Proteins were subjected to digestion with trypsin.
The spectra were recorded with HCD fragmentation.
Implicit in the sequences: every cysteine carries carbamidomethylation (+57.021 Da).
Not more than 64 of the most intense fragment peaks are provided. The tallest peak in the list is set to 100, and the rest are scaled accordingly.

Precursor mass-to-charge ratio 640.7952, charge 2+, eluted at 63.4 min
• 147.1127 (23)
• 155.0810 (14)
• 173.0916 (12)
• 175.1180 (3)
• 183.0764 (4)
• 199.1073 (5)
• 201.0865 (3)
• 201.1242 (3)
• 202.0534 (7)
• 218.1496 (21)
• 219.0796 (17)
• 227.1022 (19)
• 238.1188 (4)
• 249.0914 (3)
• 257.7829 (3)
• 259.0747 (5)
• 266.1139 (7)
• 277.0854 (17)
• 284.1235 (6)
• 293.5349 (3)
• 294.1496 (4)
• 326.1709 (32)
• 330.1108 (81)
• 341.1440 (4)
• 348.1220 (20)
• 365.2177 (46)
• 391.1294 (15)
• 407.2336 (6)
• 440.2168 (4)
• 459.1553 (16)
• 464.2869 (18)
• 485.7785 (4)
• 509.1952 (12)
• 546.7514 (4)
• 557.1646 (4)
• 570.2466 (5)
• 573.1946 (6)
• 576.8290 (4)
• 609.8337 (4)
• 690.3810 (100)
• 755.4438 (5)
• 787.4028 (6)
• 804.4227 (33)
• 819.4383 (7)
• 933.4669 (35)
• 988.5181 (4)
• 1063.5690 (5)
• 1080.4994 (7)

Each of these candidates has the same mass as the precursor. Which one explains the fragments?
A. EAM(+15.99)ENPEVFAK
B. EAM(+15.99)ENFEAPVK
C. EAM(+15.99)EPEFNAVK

EAM(+15.99)ENPEVFAK, labeled A.

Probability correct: 99%
Ions assigned:
- y6+, 690.38
- b3-H2O+, 330.11
- y3+, 365.22
- y8+, 933.47
- y7+, 804.42
- int. PEV, 326.17
- y1+, 147.11
- y2+, 218.15
- b3+, 348.12
- int. PE, 227.10
- y4+, 464.29
- int. M(+15.99)E, 277.09
- int. AM(+15.99), 219.08
- b4-H2O+, 459.16
- int. M(+15.99)EN, 391.13
- a2+, 173.09
- y9+, 1080.50
- b3-CH4SO+, 284.12
- y7-NH3+, 787.40
- b5-H2O+, 573.19
- int. PE-CO, 199.11
- int. M(+15.99)E-H2O, 259.07
- int. NPEV, 440.22
- b2-H2O+, 183.08
- int. ENP, 341.14
- b2+, 201.09
- y2-NH3+, 201.12
- int. M(+15.99)E-CO, 249.09